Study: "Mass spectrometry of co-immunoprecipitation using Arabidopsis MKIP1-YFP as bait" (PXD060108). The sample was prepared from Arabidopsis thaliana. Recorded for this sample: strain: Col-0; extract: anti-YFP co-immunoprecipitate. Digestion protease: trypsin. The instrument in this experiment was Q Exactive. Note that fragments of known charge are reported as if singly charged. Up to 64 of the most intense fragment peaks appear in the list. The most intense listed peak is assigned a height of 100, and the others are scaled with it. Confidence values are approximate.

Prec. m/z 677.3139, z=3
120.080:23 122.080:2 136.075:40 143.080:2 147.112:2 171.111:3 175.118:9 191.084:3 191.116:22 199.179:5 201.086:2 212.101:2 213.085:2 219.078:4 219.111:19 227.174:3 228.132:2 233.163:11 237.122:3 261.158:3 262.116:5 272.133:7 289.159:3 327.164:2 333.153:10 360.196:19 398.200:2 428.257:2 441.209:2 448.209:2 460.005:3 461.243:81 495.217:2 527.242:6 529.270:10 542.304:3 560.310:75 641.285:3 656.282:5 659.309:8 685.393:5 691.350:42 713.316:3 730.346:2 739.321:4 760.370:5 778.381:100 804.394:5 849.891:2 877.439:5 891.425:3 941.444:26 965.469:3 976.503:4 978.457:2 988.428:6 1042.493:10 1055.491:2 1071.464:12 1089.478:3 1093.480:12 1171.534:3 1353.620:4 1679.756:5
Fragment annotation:
y1 +R: 175.12
y2 +N: 289.16
y3 +A: 360.20
y4 +T: 461.24
y5 +V: 560.31
y6 +M: 691.35
y7 +S: 778.38
y8 +Y: 941.44
y9 +T: 1042.49
y10 +E: 1171.53
b2 +AF: 219.11
b3 +N: 333.15
b6 +PTQ: 659.31
b7 +A: 730.35
b9 +EE: 988.43
b10 +T: 1089.48
y2-NH3: 272.13
y5-H2O: 542.30
y7-H2O: 760.37
y15-H2O: 1679.76
b7-NH3: 713.32
b10-H2O: 1071.46
a2: 191.12
int SM-CO: 191.08
int AE: 201.09
int NP: 212.10
int SM: 219.08
int FN: 262.12
int PTQ: 327.16
int PTQA: 398.20
int NPTQ: 441.21
int PTQAE: 527.24
int PTQAEE: 656.28
immonium F: 120.08
immonium Y: 136.08
Candidate: AFNPTQAEETYSMVTANR (0.99)
Modifications: none; Formula: C86H132N24O31S; Theoretical neutral mass: 2028.9211 Da; Precursor mass error: -0.6 ppm; Source protein: Photosystem II D2 protein (psbD, P56761); Organism: Arabidopsis thaliana